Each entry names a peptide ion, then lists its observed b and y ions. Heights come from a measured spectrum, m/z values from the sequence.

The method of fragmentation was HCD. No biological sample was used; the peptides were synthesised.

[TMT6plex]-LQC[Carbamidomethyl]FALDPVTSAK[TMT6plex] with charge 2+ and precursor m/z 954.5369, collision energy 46
```
m=343.254 i=1.00 "b1"
m=471.313 i=0.78 "b2"
m=631.344 i=0.68 "b3"
m=376.276 i=0.47 "y1"
m=778.412 i=0.44 "b4"
m=849.449 i=0.33 "b5"
m=534.345 i=0.28 "y3"
m=635.393 i=0.27 "y4"
m=831.514 i=0.26 "y6"
m=447.313 i=0.25 "y2"
m=1077.560 i=0.20 "b7"
m=962.533 i=0.06 "b6"
m=734.461 i=0.04 "y5"
m=946.541 i=0.02 "y7"
```

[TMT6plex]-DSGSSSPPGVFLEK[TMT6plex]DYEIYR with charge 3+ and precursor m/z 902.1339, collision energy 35
```
m=750.347 i=1.00 "b6"
m=743.372 i=0.94 "y5"
m=175.119 i=0.68 "y1"
m=345.197 i=0.61 "b1"
m=978.027 i=0.51 "y14^2"
m=663.315 i=0.42 "b5"
m=981.515 i=0.39 "b15^2"
m=451.266 i=0.34 "y3"
m=576.283 i=0.26 "b4"
m=608.332 i=0.21 "y7^2"
m=929.501 i=0.21 "y13^2"
m=1127.568 i=0.20 "b17^2"
m=1001.474 i=0.17 "b9"
m=432.229 i=0.16 "b2"
m=489.251 i=0.16 "b3"
m=858.399 i=0.15 "y6"
m=338.182 i=0.14 "y2"
m=802.930 i=0.14 "y10^2"
m=1100.542 i=0.14 "b10"
m=1180.602 i=0.12 "y19^2"
m=672.854 i=0.10 "y8^2"
m=1604.852 i=0.10 "y10"
m=580.309 i=0.09 "y4"
m=729.396 i=0.09 "y9^2"
m=1265.641 i=0.09 "b19^2"
m=1457.784 i=0.09 "y9"
m=1857.995 i=0.09 "y13"
m=1215.657 i=0.08 "y7"
m=1344.700 i=0.08 "y8"
m=1021.543 i=0.07 "y15^2"
m=1247.611 i=0.06 "b11"
m=924.001 i=0.05 "b14^2"
m=1137.086 i=0.05 "y18^2"
m=1184.110 i=0.05 "b18^2"
m=847.399 i=0.04 "b7"
m=852.464 i=0.04 "y11^2"
m=880.975 i=0.04 "y12^2"
m=1063.046 i=0.03 "b16^2"
m=1489.737 i=0.03 "b13"
m=1955.048 i=0.03 "y14"
m=1108.575 i=0.02 "y17^2"
m=1760.942 i=0.02 "y12"
```

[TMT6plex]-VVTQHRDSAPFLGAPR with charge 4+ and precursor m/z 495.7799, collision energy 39
```
m=400.230 i=1.00 "y4"
m=612.338 i=0.54 "b9^2"
m=513.314 i=0.41 "y5"
m=576.820 i=0.41 "b8^2"
m=175.119 i=0.27 "y1"
m=533.304 i=0.20 "b7^2"
m=329.239 i=0.16 "b1"
m=660.383 i=0.14 "y6"
m=272.172 i=0.13 "y2"
m=660.865 i=0.12 "b10^2"
m=428.307 i=0.10 "b2"
m=343.209 i=0.09 "y3"
m=657.413 i=0.08 "b4"
m=734.399 i=0.08 "b11^2"
m=475.790 i=0.06 "b6^2"
m=355.872 i=0.05 "b7^3"
m=384.882 i=0.05 "b8^3"
m=529.355 i=0.04 "b3"
m=379.221 i=0.03 "y7^2"
m=408.561 i=0.03 "b9^3"
m=757.436 i=0.03 "y7"
m=794.472 i=0.03 "b5"
m=397.740 i=0.02 "b5^2"
m=257.161 i=0.01 "y5^2"
m=726.379 i=0.01 "y13^2"
m=1065.600 i=0.01 "b7"
m=1223.669 i=0.01 "b9"
```

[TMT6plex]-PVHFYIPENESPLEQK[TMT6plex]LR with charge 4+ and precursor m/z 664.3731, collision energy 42
```
m=282.179 i=1.00 "b3^2"
m=563.350 i=0.74 "b3"
m=426.291 i=0.54 "b2"
m=355.713 i=0.51 "b4^2"
m=834.960 i=0.27 "y12^2"
m=710.419 i=0.23 "b4"
m=600.369 i=0.16 "y8^2"
m=721.912 i=0.16 "y10^2"
m=437.245 i=0.12 "b5^2"
m=556.853 i=0.12 "y7^2"
m=1112.699 i=0.12 "y7"
m=786.433 i=0.11 "y11^2"
m=873.482 i=0.11 "b5"
m=175.119 i=0.10 "y1"
m=664.890 i=0.06 "y9^2"
m=387.263 i=0.05 "y4^2"
m=773.519 i=0.05 "y4"
m=1199.731 i=0.04 "y8"
m=288.203 i=0.02 "y2"
m=556.975 i=0.02 "y12^3"
m=645.461 i=0.02 "y3"
m=902.562 i=0.02 "y5"
m=986.566 i=0.02 "b6"
m=451.785 i=0.01 "y5^2"
m=827.458 i=0.01 "b17^3"
m=1015.646 i=0.01 "y6"
m=1328.774 i=0.01 "y9"
m=1442.816 i=0.01 "y10"
```

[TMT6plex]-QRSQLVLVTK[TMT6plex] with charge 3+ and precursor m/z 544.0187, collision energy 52
```
m=376.276 i=1.00 "y1"
m=477.323 i=0.99 "y2"
m=365.214 i=0.92 "b4^2"
m=421.756 i=0.54 "b5^2"
m=358.229 i=0.48 "b1"
m=601.362 i=0.47 "b3"
m=471.290 i=0.41 "b6^2"
m=576.392 i=0.39 "y3"
m=257.669 i=0.38 "b2^2"
m=301.185 i=0.33 "b3^2"
m=729.421 i=0.27 "b4"
m=842.505 i=0.22 "b5"
m=514.330 i=0.18 "b2"
m=689.476 i=0.16 "y4"
m=941.573 i=0.14 "b6"
m=515.347 i=0.08 "y7^2"
m=527.832 i=0.07 "b7^2"
m=788.544 i=0.04 "y5"
m=1054.657 i=0.04 "b7"
```

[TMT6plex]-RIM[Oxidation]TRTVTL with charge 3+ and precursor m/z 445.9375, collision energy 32
```
m=233.150 i=1.00 "y2"
m=132.102 i=0.95 "y1"
m=589.367 i=0.40 "y5"
m=193.639 i=0.28 "b1^2"
m=332.218 i=0.12 "y3"
m=502.797 i=0.09 "b6^2"
m=552.331 i=0.08 "b7^2"
m=374.223 i=0.06 "b4^2"
m=452.273 i=0.06 "b5^2"
m=690.414 i=0.06 "y6"
m=250.181 i=0.03 "b2^2"
m=323.699 i=0.03 "b3^2"
m=602.855 i=0.03 "b8^2"
m=747.438 i=0.03 "b4"
m=386.271 i=0.02 "b1"
```

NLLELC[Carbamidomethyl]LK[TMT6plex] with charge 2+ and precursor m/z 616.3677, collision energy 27
```
m=649.390 i=1.00 "y3"
m=762.474 i=0.74 "y4"
m=891.517 i=0.72 "y5"
m=376.276 i=0.61 "y1"
m=228.134 i=0.59 "b2"
m=341.218 i=0.57 "b3"
m=489.360 i=0.49 "y2"
m=470.261 i=0.45 "b4"
m=1004.601 i=0.21 "y6"
m=583.345 i=0.20 "b5"
m=502.804 i=0.18 "y6^2"
m=381.741 i=0.11 "y4^2"
m=743.376 i=0.06 "b6"
m=446.262 i=0.03 "y5^2"
```

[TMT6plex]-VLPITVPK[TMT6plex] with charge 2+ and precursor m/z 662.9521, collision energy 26
```
m=442.323 i=1.00 "b2"
m=883.581 i=0.91 "y6"
m=473.328 i=0.58 "y2"
m=329.239 i=0.35 "b1"
m=852.576 i=0.31 "b6"
m=996.665 i=0.24 "y7"
m=673.445 i=0.12 "y4"
m=498.836 i=0.10 "y7^2"
m=652.460 i=0.10 "b4"
m=572.397 i=0.08 "y3"
m=753.507 i=0.08 "b5"
```